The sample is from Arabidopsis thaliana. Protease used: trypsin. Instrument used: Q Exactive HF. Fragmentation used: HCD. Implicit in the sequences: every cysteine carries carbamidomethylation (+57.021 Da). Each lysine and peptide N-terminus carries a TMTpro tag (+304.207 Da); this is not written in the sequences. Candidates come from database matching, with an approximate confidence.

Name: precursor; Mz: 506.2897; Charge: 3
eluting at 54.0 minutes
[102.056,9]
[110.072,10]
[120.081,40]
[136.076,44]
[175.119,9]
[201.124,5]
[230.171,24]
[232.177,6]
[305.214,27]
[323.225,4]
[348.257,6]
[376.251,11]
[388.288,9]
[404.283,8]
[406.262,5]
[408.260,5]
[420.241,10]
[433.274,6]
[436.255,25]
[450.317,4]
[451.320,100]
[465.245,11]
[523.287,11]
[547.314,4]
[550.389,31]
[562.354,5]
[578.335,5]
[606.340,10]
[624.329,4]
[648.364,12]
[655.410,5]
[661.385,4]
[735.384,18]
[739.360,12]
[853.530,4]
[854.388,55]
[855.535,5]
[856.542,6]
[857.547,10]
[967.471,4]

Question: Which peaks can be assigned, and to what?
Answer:
451.320 y1
550.389 y2
436.255 b1
523.287 b2
624.329 b3
739.360 b4
854.388 b5
967.471 b6
408.260 a1
305.214 whole tag

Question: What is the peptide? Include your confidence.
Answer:
#1 MSTDDLVK: 99%

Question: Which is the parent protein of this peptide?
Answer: Small ribosomal subunit protein uS19u (RPS15A, Q08112), residues 35 to 42 (other genes whose proteins hold it: 9).

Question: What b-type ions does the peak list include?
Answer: b1, b2, b3, b4, b5 and b6.

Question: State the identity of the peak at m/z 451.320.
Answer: The signal at m/z 451.320 corresponds to y1, namely the last residue (K), charge 1+.